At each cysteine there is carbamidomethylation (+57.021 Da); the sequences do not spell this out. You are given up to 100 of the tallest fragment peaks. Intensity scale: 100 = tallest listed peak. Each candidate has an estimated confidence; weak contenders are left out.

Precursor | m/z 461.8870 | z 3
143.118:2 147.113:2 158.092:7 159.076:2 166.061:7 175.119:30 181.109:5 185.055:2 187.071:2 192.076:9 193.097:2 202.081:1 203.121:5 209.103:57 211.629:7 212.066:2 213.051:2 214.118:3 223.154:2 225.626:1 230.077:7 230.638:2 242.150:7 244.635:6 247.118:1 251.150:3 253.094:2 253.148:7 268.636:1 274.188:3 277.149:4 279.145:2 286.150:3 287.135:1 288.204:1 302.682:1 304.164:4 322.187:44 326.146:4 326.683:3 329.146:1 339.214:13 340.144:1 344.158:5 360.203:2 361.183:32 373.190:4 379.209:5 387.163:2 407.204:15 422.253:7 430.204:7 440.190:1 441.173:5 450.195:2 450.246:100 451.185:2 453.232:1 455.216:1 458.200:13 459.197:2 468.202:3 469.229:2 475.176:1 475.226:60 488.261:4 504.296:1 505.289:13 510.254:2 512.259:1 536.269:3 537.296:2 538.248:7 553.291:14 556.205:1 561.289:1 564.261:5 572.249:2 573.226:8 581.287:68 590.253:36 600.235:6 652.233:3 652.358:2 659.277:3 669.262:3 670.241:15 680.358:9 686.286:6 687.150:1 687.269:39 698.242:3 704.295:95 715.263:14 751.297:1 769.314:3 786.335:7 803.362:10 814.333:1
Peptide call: AHIQMVNDNGER
Conf.: very high
Alternative assignments: none
PTMs: none
Elemental formula: C55H90N20O20S
Precursor mass error: +2.2 ppm
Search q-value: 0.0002
Protein: 12S seed storage protein CRB (CRB, P15456)
Protein's organism: Arabidopsis thaliana
Residues the ladder does not order: A1-H2
Explained peaks:
m/z 450.25: b4
m/z 704.30: y6
m/z 581.29: b5
m/z 475.23: y4
m/z 209.10: b2
m/z 322.19: b3
m/z 687.27: y6-NH3
m/z 590.25: y5
m/z 361.18: y3
m/z 175.12: y1
m/z 553.29: a5
m/z 458.20: y4-NH3
m/z 803.36: y7
m/z 680.36: b6
m/z 573.23: y5-NH3
m/z 242.15: internal-IQ
m/z 422.25: a4
m/z 158.09: y1-NH3
m/z 230.08: internal-ND
m/z 786.34: y7-NH3
m/z 686.29: y6-H2O
m/z 344.16: y3-NH3
m/z 181.11: a2
m/z 379.21: internal-HIQ
m/z 564.26: b5-NH3
m/z 373.19: internal-IQM
m/z 304.16: y2
m/z 214.12: internal-VN
m/z 286.15: y2-H2O
m/z 251.15: internal-HI
m/z 159.08: internal-GE-CO
m/z 652.36: a6
m/z 187.07: internal-GE
m/z 223.15: internal-HI-CO
m/z 459.20: y8-NH3++
m/z 225.63: b4++
m/z 202.08: internal-ND-CO
m/z 455.22: b8++
m/z 287.14: y2-NH3
m/z 329.15: internal-VND

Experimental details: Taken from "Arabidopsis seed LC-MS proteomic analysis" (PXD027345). The sample originates from Arabidopsis thaliana. Experimental condition: strain: Columbia-0; material: germinating seeds; genotype: wild type; extract: total protein, chloroform/methanol precipitation, tryptic digest. The peptides result from digestion with trypsin. Measured on Q Exactive HF (HCD).